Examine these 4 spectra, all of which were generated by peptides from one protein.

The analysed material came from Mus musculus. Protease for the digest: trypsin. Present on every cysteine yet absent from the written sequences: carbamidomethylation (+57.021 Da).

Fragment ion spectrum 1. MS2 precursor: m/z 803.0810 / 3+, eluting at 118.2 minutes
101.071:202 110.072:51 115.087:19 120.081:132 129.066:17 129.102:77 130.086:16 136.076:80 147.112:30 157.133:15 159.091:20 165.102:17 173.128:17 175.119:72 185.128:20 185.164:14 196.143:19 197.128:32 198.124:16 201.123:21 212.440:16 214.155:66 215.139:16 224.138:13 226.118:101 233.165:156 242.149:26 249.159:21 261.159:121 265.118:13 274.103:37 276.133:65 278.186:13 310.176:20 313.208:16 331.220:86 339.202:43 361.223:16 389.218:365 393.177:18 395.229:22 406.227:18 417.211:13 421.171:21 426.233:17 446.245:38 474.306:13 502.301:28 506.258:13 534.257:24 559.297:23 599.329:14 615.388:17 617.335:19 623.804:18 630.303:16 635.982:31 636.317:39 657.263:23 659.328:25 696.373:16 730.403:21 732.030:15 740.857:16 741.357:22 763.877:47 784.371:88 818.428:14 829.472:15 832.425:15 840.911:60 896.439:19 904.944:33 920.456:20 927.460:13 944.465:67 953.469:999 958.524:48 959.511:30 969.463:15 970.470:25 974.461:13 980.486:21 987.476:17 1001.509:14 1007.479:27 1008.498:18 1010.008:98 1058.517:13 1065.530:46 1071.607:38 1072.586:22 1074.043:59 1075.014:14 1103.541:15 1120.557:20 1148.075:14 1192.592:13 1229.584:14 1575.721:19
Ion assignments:
  101.071 imm Q
  120.081 imm F
  136.076 imm Y
  173.128 int IS-28
  175.119 y1
  198.124 int PQ-28
  201.123 int IS
  214.155 int QI-28
  226.118 int PQ
  233.165 a2
  242.149 int QI
  261.159 b2
  276.133 int FQ
  313.208 y2-18
  331.220 y2
  339.202 int QIP
  361.223 a3
  389.218 b3
  426.233 int PQIS
  446.245 y3
  474.306 a4
  502.301 b4
  623.804 y11(2+)
  630.303 y5-18
  659.328 y12(2+)
  740.857 y13(2+)
  741.357 y13(2+) 13C
  784.371 y14(2+)
  840.911 y15(2+)
  896.439 y16-17(2+)
  904.944 y16(2+)
  944.465 y17-18(2+)
  953.469 y17(2+)
  969.463 y8-18
  970.470 y8-17
  987.476 y8
  1001.509 y18-17(2+)
  1010.008 y18(2+)
  1058.517 y9
  1065.530 y19-17(2+)
  1072.586 b9-18
  1074.043 y19(2+)
  1229.584 y11-17
Top candidate: LFQIPQISYASTAPELSDDRR
Match probability: 99%

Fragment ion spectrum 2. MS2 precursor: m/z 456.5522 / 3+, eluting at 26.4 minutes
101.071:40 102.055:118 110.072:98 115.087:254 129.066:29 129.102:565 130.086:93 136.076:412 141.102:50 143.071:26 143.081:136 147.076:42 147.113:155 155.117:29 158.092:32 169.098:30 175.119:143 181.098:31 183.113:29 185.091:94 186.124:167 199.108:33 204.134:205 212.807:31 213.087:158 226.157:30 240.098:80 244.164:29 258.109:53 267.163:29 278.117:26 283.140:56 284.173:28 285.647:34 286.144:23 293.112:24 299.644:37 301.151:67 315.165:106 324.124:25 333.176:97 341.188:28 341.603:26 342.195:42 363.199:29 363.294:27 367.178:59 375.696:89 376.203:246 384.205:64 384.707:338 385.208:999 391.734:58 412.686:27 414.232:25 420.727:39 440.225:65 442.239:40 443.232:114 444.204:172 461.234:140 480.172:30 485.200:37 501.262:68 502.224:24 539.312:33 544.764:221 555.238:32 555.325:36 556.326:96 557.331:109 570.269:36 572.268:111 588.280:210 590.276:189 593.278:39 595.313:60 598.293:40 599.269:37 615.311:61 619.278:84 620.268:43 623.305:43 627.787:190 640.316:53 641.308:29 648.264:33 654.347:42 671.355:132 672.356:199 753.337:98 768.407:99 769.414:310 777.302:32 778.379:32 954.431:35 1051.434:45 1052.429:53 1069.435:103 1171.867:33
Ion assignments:
  101.071 imm Q
  102.055 imm E
  129.102 y1-18
  130.086 y1-17
  136.076 imm Y
  141.102 b3-18(2+)
  147.113 y1
  186.124 y2-18
  199.108 b4-17(2+)
  204.134 y2
  299.644 b6-17(2+)
  301.151 int GKD
  315.165 y3-18
  333.176 y3
  414.232 b4
  443.232 y4-18
  444.204 y4-17
  461.234 y4
  480.172 int DSNY
  501.262 b5
  572.268 y5-18
  590.276 y5
  598.293 b6-17
  599.269 y10(2+)
  615.311 b6
  619.278 y11-17(2+)
  627.787 y11(2+)
  753.337 y6
  778.379 b7
  954.431 y8
  1051.434 y9-18
  1052.429 y9-17
  1069.435 y9
Top candidate: IGKDSNYEQEGK
Match probability: 99%

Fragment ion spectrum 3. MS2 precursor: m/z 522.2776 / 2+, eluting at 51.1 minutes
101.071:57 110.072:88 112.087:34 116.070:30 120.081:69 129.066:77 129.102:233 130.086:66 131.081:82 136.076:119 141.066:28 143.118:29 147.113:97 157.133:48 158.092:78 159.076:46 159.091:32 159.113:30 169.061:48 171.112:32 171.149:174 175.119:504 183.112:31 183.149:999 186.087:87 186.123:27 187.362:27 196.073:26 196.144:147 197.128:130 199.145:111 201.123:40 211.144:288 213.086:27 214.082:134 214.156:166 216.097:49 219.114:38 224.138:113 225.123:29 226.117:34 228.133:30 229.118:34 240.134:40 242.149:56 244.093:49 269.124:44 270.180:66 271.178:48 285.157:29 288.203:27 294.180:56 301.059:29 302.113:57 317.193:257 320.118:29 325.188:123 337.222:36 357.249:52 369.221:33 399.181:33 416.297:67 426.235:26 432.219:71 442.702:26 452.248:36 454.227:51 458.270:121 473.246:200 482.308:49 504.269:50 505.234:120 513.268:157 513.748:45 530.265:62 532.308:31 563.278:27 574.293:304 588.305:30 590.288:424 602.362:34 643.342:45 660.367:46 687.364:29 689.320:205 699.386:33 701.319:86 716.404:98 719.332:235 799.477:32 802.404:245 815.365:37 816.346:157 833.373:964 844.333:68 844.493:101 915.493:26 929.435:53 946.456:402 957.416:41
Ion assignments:
  101.071 a1
  112.087 imm R-17
  158.092 y1-17
  175.119 y1
  214.156 a2
  224.138 b2-18
  225.123 b2-17
  242.149 b2
  337.222 b3-18
  452.248 b4-18
  473.246 y4
  513.268 precursor-18(2+)
  574.293 y5
  689.320 y6
  802.404 y7
  915.493 y8
Top candidate: QLLDTPNSR
Match probability: 99%

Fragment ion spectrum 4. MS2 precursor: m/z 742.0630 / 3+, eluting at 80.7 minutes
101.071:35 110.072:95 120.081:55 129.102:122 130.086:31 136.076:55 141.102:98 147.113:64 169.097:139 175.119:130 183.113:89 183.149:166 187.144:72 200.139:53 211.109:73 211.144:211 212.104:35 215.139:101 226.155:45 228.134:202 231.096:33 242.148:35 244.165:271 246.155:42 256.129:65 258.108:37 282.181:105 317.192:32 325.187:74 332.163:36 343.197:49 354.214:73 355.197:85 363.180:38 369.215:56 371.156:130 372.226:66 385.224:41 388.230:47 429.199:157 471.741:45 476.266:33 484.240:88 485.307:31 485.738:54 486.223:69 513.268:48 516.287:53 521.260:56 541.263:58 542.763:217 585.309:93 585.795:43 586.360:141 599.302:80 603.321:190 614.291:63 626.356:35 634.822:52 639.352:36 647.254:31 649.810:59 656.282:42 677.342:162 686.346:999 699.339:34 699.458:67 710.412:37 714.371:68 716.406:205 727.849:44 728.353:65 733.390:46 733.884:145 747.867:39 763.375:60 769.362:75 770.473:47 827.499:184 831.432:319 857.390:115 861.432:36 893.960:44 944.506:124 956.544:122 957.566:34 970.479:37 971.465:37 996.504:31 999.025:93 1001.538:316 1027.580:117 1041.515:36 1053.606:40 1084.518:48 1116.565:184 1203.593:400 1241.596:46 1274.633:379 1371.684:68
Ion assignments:
  101.071 imm Q
  110.072 imm H
  129.102 y1-18
  130.086 y1-17
  147.113 y1
  200.139 a2
  211.109 b2-17
  226.155 y2-18
  228.134 b2
  242.148 int GAI
  244.165 y2
  258.108 int AEG
  325.187 b3
  343.197 b6-18(2+)
  354.214 y3-18
  355.197 y3-17
  372.226 y3
  429.199 int EDIA
  485.307 y4
  542.763 b9(2+)
  586.360 y5
  599.302 b10(2+)
  634.822 b11(2+)
  699.339 b12(2+)
  727.849 b13(2+)
  728.353 b13(2+) 13C
  763.375 b14(2+)
  770.473 y7
  827.499 y8
  861.432 b16-18(2+)
  893.960 y16(2+)
  956.544 y9
  999.025 y18(2+)
  1027.580 y10
  1084.518 b9
Top candidate: INPLHQHEDIAEGAITIQPK
Match probability: 99%

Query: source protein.
Metabotropic glutamate receptor 7 (Grm7, Q68ED2).

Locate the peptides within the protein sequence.
LFQIPQISYASTAPELSDDRR (171-191), QLLDTPNSR (273-281), INPLHQHEDIAEGAITIQPK (320-339), IGKDSNYEQEGK (396-407).

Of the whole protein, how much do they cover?
Residue count: 62 covered of 915 total (7%).